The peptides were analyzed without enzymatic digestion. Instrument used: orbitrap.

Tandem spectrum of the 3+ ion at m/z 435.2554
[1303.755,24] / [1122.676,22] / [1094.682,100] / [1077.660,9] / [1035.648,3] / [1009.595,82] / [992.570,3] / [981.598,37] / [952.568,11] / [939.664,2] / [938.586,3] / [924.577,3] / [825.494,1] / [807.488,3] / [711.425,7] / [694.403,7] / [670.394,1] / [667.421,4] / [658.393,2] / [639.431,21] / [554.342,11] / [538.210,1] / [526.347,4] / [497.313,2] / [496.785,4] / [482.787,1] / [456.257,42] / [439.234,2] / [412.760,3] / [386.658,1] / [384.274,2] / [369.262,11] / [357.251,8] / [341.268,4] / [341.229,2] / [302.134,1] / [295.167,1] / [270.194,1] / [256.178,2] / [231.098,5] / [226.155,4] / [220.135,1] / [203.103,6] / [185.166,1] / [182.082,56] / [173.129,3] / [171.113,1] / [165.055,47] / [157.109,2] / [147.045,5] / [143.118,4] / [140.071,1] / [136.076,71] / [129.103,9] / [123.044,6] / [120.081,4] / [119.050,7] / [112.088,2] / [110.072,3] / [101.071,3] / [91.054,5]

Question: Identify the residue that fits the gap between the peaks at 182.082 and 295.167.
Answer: Gap of 113.085 observed, consistent with residue mass 113.084 for leucine or isoleucine (L/I).

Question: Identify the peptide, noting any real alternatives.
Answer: RLADVRIQGLY (99%)

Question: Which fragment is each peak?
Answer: 101.071 = immonium Q; 112.088 = immonium R-17; 136.076 = immonium Y; 143.118 = int. GL-28; 171.113 = int. GL; 182.082 = y1; 256.178 = int. VR; 270.194 = b2; 295.167 = y2; 341.229 = b3; 369.262 = int. VRI; 412.760 = b7^2+; 439.234 = b4-17; 456.257 = b4; 496.785 = b9-17^2+; 694.403 = b6-17; 711.425 = b6; 807.488 = b7-17; 924.577 = a8; 952.568 = b8; 981.598 = a9; 992.570 = b9-17; 1009.595 = b9; 1094.682 = a10; 1122.676 = b10; 1303.755 = precursor

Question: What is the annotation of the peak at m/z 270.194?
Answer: It is b2 at m/z 270.194: the first 2 residues (RL), charge 1+.

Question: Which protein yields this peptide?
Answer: Laminin subunit alpha-3 (LAMA3, Q16787), residues 1612 to 1622.

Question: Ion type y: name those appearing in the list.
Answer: y1 and y2.

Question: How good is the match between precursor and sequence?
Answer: Theoretical m/z 435.2542; mass error +2.7 ppm.